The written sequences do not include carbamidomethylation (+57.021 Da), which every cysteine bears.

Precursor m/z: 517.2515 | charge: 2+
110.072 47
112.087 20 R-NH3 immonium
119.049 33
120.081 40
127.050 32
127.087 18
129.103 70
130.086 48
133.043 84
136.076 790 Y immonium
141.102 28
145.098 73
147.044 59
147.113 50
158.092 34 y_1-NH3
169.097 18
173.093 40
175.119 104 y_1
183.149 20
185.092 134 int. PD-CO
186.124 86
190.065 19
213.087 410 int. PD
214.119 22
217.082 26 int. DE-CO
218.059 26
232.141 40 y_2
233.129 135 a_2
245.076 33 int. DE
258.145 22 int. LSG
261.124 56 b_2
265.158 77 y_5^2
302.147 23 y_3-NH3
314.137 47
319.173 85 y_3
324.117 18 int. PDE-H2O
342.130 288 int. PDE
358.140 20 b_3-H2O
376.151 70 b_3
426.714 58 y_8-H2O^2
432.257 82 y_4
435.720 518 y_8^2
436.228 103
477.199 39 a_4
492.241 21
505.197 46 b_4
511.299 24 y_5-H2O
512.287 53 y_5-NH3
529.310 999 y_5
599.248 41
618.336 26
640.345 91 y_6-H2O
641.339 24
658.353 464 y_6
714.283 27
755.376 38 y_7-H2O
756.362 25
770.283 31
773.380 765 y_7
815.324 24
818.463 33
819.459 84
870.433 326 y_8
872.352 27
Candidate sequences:
#1 YPDEPLSGR [99%]
Mods: none
Theoretical neutral mass: 1032.4876 Da
Precursor error: +0.8 ppm
Intensity explained: 82%
Species: Bombyx mori

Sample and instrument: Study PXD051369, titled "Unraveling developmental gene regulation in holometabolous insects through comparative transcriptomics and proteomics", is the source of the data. Sample: Bombyx mori. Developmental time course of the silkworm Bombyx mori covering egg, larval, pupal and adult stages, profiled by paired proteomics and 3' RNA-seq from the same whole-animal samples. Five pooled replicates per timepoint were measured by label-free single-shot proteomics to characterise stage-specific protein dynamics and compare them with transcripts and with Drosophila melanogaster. Conditions of this sample: material: whole animal; time: pupa, day 3 post-pupation; stage: pupa. For digestion, trypsin was used. How were the spectra acquired? On Orbitrap Exploris 480, using HCD.